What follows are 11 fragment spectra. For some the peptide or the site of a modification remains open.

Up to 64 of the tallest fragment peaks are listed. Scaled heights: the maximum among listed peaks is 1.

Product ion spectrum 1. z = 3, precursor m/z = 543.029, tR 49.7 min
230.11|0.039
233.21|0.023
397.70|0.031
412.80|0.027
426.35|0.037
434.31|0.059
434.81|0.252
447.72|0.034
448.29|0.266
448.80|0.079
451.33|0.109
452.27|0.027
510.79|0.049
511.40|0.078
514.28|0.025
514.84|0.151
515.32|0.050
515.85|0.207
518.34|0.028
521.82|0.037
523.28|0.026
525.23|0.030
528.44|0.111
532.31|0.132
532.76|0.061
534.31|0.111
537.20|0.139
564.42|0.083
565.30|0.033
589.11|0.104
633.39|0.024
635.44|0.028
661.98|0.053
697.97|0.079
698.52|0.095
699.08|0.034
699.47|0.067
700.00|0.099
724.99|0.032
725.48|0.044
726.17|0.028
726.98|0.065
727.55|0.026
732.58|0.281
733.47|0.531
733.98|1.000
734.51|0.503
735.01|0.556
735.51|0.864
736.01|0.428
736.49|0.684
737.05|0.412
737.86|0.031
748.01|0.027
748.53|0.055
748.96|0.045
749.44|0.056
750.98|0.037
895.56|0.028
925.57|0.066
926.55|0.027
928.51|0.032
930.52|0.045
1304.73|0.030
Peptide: [TMTpro]-GK[TMTpro]TPALK[TMTpro] - 0.90
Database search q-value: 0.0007
Residues the ladder does not order: K2-T3
Peak annotations:
y4: 732.58
b3++: 448.29
precursor-H2O+++: 537.20
b5++: 532.31
y1: 451.33
b6++: 589.11
y2: 564.42
y1-NH3: 434.31
y2 iso1: 565.30
y3: 635.44
b3: 895.56
y1 iso1: 452.27
y6++: 633.39

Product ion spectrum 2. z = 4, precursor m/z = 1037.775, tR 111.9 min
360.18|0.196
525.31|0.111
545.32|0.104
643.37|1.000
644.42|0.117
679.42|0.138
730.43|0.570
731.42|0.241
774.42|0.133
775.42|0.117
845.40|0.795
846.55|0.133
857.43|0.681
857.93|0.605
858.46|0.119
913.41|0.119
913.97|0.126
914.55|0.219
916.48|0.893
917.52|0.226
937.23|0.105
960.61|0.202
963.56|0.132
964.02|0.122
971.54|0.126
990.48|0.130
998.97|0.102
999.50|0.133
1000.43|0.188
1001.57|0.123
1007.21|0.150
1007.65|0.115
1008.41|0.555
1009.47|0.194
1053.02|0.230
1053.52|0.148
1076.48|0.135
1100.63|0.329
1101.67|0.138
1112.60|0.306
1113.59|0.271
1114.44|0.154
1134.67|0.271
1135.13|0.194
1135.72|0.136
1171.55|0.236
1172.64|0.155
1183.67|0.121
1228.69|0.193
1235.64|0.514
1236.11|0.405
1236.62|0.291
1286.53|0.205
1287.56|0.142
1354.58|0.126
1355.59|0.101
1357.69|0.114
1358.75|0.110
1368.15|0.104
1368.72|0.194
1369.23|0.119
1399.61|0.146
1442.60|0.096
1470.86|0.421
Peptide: [TMTpro]-FHSGWEPPVDVLQEAPWEVEGLASAPIEEVSPVSR - 0.60
Peak annotations:
y10: 1112.60
y10 iso1: 1113.59
y20++: 1076.48
b14++: 963.56
y11: 1183.67
y5: 545.32
b15++: 998.97

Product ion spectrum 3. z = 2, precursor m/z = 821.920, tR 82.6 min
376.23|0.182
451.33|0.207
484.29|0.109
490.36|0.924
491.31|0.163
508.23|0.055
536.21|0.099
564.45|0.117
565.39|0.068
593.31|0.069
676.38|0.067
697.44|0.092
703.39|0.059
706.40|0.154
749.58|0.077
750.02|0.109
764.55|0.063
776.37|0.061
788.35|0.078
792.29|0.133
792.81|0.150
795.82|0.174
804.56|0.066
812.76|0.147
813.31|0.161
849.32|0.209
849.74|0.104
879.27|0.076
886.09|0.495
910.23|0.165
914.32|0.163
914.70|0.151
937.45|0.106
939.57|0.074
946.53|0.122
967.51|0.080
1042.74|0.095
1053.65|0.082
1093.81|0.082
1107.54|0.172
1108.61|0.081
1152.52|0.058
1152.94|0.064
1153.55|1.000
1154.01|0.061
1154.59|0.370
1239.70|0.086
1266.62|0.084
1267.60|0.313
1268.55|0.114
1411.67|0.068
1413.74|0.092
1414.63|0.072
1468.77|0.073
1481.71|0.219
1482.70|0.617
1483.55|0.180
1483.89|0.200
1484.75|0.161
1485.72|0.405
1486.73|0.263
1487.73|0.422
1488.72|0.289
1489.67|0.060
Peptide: [TMTpro]-AC[Carbamidomethyl]GLNFADLMAR - 0.99
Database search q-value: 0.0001
Residues the ladder does not order: N5-F6, A7-D8, M10-A11
Peak annotations:
b8: 1153.55
y4: 490.36
y11: 1267.60
b1: 376.23
y10: 1107.54
y4 iso1: 491.31
b4: 706.40
precursor-H2O++: 812.76
y11 iso1: 1268.55
y8: 937.45
b2: 536.21
b9: 1266.62
y10 iso1: 1108.61
b6: 967.51
a6: 939.57
b11: 1468.77
b3: 593.31
y6: 676.38
a2: 508.23

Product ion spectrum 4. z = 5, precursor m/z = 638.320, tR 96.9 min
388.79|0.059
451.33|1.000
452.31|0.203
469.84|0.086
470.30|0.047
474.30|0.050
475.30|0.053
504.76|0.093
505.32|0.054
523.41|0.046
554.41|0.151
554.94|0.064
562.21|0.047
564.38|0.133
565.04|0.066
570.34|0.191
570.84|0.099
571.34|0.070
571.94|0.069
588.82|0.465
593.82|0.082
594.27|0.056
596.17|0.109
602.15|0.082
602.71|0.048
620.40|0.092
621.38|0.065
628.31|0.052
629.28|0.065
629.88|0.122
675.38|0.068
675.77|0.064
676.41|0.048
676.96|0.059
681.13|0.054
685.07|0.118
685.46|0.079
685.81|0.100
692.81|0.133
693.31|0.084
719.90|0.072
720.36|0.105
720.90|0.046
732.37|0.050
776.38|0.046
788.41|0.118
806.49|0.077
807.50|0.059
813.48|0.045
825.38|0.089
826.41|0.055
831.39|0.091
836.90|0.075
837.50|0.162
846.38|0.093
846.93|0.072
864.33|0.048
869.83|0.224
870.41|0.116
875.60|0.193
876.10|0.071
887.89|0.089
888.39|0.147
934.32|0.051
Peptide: [TMTpro]-LDEYLNSPLPDEIDENSMEDIK[TMTpro] - 0.90
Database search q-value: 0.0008
Residues the ladder does not order: L1-Y4, L5-E12, D14-D20
Peak annotations:
y1: 451.33
y1 iso1: 452.31
y9++: 692.81
y2: 564.38
b12++: 846.38
b4: 825.38
b4 iso1: 826.41
a2: 505.32

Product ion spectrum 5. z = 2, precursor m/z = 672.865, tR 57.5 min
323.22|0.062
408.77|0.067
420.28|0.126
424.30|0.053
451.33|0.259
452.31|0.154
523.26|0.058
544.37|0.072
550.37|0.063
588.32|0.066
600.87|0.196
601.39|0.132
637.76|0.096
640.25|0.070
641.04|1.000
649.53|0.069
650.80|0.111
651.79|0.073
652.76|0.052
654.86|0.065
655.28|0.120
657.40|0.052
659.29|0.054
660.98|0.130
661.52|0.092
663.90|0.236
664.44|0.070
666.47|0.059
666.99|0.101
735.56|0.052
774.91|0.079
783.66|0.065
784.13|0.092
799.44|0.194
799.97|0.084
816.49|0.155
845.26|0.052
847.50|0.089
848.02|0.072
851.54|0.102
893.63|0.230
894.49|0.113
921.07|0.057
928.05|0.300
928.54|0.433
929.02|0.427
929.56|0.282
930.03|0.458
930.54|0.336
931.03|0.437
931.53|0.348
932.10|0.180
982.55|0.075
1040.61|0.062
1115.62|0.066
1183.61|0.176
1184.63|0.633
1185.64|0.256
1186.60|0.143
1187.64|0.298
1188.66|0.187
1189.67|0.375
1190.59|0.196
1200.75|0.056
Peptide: [TMTpro]-FAQTVMTSR - 0.90
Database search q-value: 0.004
Residues the ladder does not order: Q3-V5, T7-R9
Peak annotations:
precursor-H2O++: 663.90
y8: 893.63
y8 iso1: 894.49
b5: 851.54
b6: 982.55
b2: 523.26
a1: 424.30
b4-NH3: 735.56

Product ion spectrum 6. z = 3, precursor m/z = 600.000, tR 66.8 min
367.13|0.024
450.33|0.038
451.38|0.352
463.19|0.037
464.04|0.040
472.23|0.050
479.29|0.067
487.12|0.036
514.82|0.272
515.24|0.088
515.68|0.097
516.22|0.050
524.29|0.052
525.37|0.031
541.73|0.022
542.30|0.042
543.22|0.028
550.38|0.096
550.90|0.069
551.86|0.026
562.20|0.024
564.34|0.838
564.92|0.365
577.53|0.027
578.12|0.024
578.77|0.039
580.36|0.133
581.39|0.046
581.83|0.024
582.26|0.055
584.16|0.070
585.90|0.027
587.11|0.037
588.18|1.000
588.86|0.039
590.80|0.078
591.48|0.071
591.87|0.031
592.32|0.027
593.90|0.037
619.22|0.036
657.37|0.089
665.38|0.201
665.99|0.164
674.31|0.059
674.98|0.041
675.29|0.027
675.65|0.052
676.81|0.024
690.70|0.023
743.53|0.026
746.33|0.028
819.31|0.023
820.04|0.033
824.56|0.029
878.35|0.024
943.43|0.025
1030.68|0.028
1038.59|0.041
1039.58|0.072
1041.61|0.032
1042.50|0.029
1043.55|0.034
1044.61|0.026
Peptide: [TMTpro]-YQFSLSSTEK[TMTpro] - 0.90
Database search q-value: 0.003
Residues the ladder does not order: Q2-F3, S4-L5, S7-T8
Peak annotations:
y1: 451.38
b9-H2O++: 665.38
y9++: 665.99
y2: 580.36
b7-H2O++: 550.38
y2 iso1: 581.39
b6: 1030.68
b3: 743.53
b5: 943.43

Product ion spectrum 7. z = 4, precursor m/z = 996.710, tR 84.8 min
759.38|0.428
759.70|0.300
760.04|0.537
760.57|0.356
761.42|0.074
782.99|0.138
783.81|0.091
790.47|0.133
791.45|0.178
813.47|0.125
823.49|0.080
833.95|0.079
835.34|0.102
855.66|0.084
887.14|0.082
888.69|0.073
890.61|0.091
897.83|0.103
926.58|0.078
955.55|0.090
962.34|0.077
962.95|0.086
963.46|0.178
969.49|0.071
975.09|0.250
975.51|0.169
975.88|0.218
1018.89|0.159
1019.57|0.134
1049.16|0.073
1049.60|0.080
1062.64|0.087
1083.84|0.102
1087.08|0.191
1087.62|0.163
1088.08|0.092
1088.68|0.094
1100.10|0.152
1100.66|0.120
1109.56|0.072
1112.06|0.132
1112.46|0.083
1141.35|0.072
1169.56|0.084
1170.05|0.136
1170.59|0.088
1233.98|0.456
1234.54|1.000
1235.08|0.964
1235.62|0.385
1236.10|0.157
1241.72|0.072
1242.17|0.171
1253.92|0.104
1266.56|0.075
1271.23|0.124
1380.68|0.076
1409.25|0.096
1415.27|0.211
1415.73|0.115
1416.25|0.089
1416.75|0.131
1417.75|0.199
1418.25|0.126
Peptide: [TMTpro]-GGYYYYHNLETQEGGWDEPPNFVQNSMQLSR - 0.90
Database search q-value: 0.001
Residues the ladder does not order: G1-E10, T11-G15, P19-F22, N25-R31
Peak annotations:
b18++: 1234.54
y13++: 759.38
b9-H2O: 1417.75
y8: 963.46
b15++: 1018.89
b10++: 782.99
b16++: 1112.06
y7: 835.34
y9: 1062.64
b17++: 1169.56

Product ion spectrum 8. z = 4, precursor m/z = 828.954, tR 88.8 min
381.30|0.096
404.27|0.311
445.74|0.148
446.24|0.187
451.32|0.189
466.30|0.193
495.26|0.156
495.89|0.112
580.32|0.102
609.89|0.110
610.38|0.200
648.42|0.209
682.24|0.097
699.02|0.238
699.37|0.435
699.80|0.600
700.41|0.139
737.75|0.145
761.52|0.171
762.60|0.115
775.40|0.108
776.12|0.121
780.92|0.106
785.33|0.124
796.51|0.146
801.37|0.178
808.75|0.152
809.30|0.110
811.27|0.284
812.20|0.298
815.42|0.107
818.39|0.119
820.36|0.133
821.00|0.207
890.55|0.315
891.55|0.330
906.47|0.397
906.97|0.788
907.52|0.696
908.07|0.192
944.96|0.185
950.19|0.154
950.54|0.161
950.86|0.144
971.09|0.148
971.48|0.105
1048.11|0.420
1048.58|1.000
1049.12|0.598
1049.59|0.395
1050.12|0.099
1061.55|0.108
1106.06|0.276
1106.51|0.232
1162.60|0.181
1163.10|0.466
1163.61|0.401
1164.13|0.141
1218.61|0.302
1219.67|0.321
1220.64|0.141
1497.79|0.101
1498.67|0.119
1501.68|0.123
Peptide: [TMTpro]-VPFLEVNDPGEPSGLETLK[TMTpro]DTPPPR - 0.90
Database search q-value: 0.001
Residues the ladder does not order: P2-F3, P9-G10, P12-K19, D20-T21, P22-R25
Peak annotations:
y14++: 906.97
y19++: 1163.10
y17+++: 699.37
y17++: 1048.11
b5: 890.55
b1: 404.27
b8: 1218.61
y18++: 1106.06
b3: 648.42
y4: 466.30
b4: 761.52
y20+++: 808.75
y15++: 971.09
y18+++: 737.75
b11: 1501.68
y6: 682.24

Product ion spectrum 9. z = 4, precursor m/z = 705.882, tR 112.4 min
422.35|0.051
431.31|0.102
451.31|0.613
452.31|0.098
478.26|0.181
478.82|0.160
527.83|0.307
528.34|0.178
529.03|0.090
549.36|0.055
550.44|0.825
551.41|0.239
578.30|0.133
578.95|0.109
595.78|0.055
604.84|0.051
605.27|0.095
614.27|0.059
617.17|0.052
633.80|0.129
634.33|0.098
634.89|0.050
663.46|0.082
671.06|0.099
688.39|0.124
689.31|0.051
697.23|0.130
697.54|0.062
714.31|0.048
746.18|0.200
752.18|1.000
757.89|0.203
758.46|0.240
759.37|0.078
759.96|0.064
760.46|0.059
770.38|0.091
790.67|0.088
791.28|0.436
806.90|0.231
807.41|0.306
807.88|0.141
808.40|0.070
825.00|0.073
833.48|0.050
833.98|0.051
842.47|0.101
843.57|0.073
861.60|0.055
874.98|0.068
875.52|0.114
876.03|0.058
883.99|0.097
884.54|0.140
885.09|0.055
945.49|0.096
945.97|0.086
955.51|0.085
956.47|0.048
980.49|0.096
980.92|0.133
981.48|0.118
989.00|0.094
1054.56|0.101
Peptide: [TMTpro]-FVC[Carbamidomethyl]MLVTEDNVFEAPTIVK[TMTpro] - 0.99
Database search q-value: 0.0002
Residues the ladder does not order: F1-M4, E8-V11, F12-A14, P15-T16
Peak annotations:
y2: 550.44
y1: 451.31
b6++: 527.83
b11++: 806.90
b6: 1054.56
b4: 842.47
y13++: 883.99
b14++: 980.49
b5: 955.51
y3: 663.46
y5: 861.60
y12++: 833.48
b5 iso1: 956.47

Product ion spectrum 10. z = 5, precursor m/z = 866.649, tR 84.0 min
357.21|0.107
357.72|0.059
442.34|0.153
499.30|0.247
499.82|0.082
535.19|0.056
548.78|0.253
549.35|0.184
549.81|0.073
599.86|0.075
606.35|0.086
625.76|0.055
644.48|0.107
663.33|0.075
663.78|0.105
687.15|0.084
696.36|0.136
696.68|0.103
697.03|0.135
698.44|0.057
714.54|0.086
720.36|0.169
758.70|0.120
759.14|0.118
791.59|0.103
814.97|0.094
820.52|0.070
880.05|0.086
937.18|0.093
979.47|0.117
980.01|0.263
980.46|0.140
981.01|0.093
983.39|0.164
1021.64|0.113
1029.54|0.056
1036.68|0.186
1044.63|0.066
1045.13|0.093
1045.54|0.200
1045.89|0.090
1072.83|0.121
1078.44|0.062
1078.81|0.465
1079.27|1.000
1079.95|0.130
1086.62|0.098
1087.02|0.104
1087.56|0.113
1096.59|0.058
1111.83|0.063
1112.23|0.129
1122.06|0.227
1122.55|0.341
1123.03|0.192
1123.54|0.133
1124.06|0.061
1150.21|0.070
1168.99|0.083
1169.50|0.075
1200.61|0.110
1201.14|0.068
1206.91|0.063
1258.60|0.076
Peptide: [TMTpro]-HVGDLGNVTADK[TMTpro]DGVADVSIEDSVISLSGDHC[Carbamidomethyl]IIGR - 0.90
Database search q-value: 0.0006
Residues the ladder does not order: H1-D4, L5-N7, A10-V15, D17-V18, S19-R36
Peak annotations:
y28+++: 1078.81
y21++: 1122.55
b8++: 548.78
b7++: 499.30
b1 or b6++: 442.34
b7-NH3: 980.46
y18++ or b7-H2O: 979.47
b4++: 357.21
y20++: 1087.02
b18+++: 791.59
y27+++: 1045.13
y29+++: 1111.83
b8: 1096.59

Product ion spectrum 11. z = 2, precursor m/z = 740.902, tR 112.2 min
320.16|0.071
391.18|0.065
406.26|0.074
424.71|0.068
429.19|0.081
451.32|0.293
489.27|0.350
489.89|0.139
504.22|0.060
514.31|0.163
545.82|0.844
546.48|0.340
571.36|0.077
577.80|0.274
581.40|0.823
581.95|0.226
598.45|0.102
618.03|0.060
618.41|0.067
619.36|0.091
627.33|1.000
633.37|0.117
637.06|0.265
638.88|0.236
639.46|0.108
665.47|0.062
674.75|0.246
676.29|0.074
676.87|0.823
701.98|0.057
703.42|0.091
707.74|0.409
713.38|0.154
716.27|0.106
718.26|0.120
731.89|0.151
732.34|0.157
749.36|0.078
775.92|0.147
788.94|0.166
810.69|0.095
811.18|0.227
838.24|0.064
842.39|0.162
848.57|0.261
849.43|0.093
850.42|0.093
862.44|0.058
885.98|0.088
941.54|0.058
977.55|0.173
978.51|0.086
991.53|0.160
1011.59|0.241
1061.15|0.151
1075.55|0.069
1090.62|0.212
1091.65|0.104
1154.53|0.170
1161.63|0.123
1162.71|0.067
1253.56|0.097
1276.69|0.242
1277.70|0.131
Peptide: [TMTpro]-TPFVVEIADW - 0.90
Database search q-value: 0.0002
Residues the ladder does not order: F3-V4
Peak annotations:
b5: 848.57
b9: 1276.69
b7: 1090.62
b6: 977.55
y6: 732.34
precursor-H2O++: 731.89
b9 iso1: 1277.70
b8: 1161.63
y5: 633.37
b7 iso1: 1091.65
b5 iso1: 849.43
y8: 978.51
b4: 749.36
b1: 406.26
y2: 320.16
y9: 1075.55
b8 iso1: 1162.71
y3: 391.18
y4: 504.22

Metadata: Derived from Homo sapiens. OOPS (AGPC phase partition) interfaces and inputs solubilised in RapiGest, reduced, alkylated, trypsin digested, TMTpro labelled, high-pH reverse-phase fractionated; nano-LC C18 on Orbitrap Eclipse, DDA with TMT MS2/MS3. Sample details: material: cultured cells; mixed conditions: mesothelioma patient-derived cell lines 7T, 8T, 13T and healthy primary control cells. Enzyme used for proteolysis: trypsin. Peptides were fragmented with CID. Low-resolution MS/MS; allow 0.5 m/z on fragment masses.